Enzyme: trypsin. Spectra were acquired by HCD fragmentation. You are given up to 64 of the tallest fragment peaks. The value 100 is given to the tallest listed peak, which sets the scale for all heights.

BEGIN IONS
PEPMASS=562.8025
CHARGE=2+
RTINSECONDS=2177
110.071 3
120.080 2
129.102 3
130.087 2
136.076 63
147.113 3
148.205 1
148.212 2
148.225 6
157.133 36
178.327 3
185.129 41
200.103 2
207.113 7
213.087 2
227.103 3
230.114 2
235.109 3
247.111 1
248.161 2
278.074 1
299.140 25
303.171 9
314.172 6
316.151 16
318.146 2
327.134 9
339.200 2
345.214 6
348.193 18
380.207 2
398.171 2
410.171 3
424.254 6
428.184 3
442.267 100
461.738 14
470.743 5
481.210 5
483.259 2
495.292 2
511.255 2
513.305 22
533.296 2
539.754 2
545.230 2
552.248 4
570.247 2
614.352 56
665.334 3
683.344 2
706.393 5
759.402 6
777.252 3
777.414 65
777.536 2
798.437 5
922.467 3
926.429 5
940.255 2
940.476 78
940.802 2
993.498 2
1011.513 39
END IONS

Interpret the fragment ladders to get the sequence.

Precursor record: m/z 562.8025 | charge 2+ | neutral mass 1123.590 Da.

y ladder, starting at 19.018 for water plus a proton, read from the C-terminus:
y1 147.113: +128.095 = K
y2 248.161: +101.048 = T
y3 345.214: +97.053 = P
y4 442.267: +97.053 = P
y5 513.305: +71.038 = A
y6 614.352: +101.047 = T
y7 777.414: +163.062 = Y
y8 940.476: +163.062 = Y
y9 1011.513: +71.037 = A
Delta (MH+ - last y): 113.08 = L/I

b ions in order from the N-terminus, measured from a proton (1.007):
b2 185.129: +184.122 = a gap that may be A + L/I (this step gives no order)
b3 348.193: +163.064 = Y
b4 511.255: +163.062 = Y
b6 683.344: +172.089 = a gap that may be A + T (this step gives no order)

Answer: the peptide is IAYYTAPPTK, with calculated mass 1123.591 Da. Caveat: nothing in these steps tells L from I.

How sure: secure, 99%
Peaks accounted for: y1-H2O (129.102); y1-NH3 (130.087); imm Y (136.076); y1 (147.113); a2 (157.133); b2 (185.129); internal-AY-CO (207.113); internal-AY (235.109); y2 (248.161); internal-YY-CO (299.140); internal-YY (327.134); y3 (345.214); b3 (348.193); y7-H2O 2+ (380.207); internal-AYY (398.171); internal-YYT-H2O (410.171); y4-H2O (424.254); internal-YYT (428.184); y4 (442.267); y8-H2O 2+ (461.738); y8 2+ (470.743); a4 (483.259); y5-H2O (495.292); b4 (511.255); y5 (513.305); y6 (614.352); b6-H2O (665.334); b6 (683.344); y7-H2O (759.402); y7 (777.414); y8-H2O (922.467); y8 (940.476); y9-H2O (993.498); y9 (1011.513)